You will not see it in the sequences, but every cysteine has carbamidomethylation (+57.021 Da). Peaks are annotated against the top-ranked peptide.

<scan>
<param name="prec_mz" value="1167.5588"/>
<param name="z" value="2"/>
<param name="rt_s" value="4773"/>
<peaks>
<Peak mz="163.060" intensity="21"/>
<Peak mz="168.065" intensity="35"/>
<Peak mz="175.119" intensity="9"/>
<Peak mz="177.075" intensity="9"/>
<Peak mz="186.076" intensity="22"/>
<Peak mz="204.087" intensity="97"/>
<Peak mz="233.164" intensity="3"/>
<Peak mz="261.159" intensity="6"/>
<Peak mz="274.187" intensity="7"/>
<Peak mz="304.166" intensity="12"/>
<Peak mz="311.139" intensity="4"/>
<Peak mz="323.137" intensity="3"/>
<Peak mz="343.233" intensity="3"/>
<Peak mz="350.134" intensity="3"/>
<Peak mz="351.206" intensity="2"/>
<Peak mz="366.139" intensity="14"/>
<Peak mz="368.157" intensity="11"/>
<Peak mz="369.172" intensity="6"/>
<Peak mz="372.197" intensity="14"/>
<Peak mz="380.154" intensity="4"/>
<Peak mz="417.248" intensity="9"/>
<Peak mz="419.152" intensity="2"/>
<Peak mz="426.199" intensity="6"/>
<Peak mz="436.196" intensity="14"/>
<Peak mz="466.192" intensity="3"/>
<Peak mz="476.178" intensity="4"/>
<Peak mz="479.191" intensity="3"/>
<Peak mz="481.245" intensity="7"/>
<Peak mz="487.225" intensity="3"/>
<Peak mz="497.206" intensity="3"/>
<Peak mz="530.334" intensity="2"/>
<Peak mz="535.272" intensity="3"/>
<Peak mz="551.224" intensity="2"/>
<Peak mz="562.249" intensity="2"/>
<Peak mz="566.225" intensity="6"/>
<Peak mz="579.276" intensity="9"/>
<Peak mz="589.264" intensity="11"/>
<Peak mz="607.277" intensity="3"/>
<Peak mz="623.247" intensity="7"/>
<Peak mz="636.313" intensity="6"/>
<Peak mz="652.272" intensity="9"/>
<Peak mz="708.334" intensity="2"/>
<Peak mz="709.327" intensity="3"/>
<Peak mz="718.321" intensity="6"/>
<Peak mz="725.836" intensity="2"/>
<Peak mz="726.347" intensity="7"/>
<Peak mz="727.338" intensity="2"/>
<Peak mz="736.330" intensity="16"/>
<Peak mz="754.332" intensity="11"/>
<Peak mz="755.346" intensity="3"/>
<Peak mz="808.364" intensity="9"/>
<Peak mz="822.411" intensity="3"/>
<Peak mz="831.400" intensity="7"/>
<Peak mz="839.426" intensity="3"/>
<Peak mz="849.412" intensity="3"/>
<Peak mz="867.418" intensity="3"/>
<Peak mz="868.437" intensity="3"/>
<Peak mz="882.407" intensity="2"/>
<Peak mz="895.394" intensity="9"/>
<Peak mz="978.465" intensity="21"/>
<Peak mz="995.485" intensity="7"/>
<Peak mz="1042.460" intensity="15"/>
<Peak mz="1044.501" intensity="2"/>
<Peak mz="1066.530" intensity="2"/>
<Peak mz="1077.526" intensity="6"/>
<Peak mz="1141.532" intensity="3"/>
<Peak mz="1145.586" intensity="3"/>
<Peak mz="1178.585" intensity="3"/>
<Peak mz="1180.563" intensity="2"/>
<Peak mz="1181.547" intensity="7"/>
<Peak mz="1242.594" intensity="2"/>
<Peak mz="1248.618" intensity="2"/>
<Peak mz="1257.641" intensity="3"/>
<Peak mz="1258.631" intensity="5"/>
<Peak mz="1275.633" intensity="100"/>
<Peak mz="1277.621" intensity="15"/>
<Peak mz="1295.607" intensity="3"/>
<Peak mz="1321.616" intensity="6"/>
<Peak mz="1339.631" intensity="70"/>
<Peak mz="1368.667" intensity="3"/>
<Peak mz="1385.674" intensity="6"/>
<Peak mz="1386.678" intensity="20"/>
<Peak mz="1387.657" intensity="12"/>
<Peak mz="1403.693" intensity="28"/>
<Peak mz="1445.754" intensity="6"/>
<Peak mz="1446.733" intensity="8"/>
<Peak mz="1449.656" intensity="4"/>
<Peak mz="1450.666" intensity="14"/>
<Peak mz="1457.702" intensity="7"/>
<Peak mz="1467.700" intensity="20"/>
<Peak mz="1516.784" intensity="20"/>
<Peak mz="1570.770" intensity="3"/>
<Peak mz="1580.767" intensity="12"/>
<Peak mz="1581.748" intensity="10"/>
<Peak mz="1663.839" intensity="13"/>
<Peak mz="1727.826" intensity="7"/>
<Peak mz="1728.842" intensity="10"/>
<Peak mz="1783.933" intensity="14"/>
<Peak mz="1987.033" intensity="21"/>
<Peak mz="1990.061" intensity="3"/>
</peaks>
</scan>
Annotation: 175.119 (y_1+), 436.196 (y_3+), 551.224 (y_4+), 652.272 (y_5+), 808.364 (y_7+), 895.394 (y_8+), 1042.460 (y_9+), 1141.532 (y_10+), 1242.594 (y_11+), 1339.631 (y_12+), 1467.700 (y_13+), 1580.767 (y_14+), 1727.826 (y_15+), 607.277 (b_6+), 754.332 (b_7+), 867.418 (b_8+), 995.485 (b_9+), 372.197 (y_3-CH4SO+), 487.225 (y_4-CH4SO+), 831.400 (y_8-CH4SO+), 1077.526 (y_10-CH4SO+), 1178.585 (y_11-CH4SO+), 1321.616 (y_12-H2O+), 1403.693 (y_13-CH4SO+), 1449.656 (y_13-H2O+), 1450.666 (y_13-NH3+), 725.836 (y_13-NH3++), 1516.784 (y_14-CH4SO+), 1663.839 (y_15-CH4SO+), 369.172 (b_4-H2O+), 426.199 (b_5-H2O+), 589.264 (b_6-H2O+), 736.330 (b_7-H2O+), 849.412 (b_8-H2O+), 978.465 (b_9-NH3+), 1275.633 (b_12-NH3+), 579.276 (a_6+), 726.347 (a_7+), 839.426 (a_8+), 350.134 (internal EGY), 481.245 (internal GYFI), 497.206 (internal EGYF), 1728.842 (y_15+ M+1)
Shortlist: {"LGSEGYFIQPTVFSGVTDNM(+15.99)R": "secure, 99%"}
Modified residues: oxidation on M20 | Error: +1.4 ppm | Matched intensity: 52% | Cleavages seen: 13 of 20 | From protein: Aldehyde dehydrogenase (DPMN_143499, A0A9D4GH85) | Location: 370-390 | Taxon: Dreissena polymorpha | Observed mass: 2333.103 Da

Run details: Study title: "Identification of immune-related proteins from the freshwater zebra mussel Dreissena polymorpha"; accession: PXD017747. Source species: Dreissena polymorpha. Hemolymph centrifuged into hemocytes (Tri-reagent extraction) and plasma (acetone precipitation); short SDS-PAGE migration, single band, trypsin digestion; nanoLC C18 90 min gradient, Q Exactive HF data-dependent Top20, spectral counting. Protein digestion was performed with trypsin. Note that the instrument was Q Exactive HF.